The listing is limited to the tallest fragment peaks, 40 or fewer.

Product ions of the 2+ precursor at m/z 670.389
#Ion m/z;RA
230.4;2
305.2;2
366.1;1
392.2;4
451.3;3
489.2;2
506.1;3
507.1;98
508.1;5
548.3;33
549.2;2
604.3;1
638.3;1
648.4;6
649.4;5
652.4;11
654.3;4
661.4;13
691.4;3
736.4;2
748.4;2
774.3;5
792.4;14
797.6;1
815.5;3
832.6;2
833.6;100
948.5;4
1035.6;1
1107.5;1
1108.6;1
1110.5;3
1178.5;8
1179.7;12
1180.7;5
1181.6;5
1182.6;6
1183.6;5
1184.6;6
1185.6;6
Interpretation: [+304.2071]-SDPSTPK[+304.2071]
Match confidence: secure
Modified residues: a TMTpro tag on the N-terminus and a TMTpro tag on K7
Formula: C46[13C]14H100N10[15N]4O19
Calculated monoisotopic mass: 1338.7640 Da
Matched intensity: 74%
Bond coverage: 6 of 6
From protein: Ribosomal L1 domain-containing protein 1 (Rsl1d1, Q8BVY0)
Location: 381-387
Species: Mus musculus
Marked peaks:
451.3 → y1
548.3 → y2
833.6 → y5
948.5 → y6
392.2 → b1
507.1 → b2
604.3 → b3
691.4 → b4
792.4 → b5
815.5 → y5-H2O
489.2 → b2-H2O
774.3 → b5-H2O
661.4 → precursor-H2O^2
508.1 → b2+i
549.2 → y2+i

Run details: The sample material stems from Mus musculus. Recorded for this sample: strain: E14 embryonic stem cells, DPY30-mAID; material: cells; extract: immunoprecipitate; mixed conditions: vehicle (DMSO) 0 h and auxin 8 h; anti-RNA polymerase II and IgG control pull-downs. Enzymatic digestion was performed using trypsin. Note that the data were acquired on Orbitrap Fusion Lumos with CID fragmentation. MS2 resolution: low (0.5 m/z tolerance).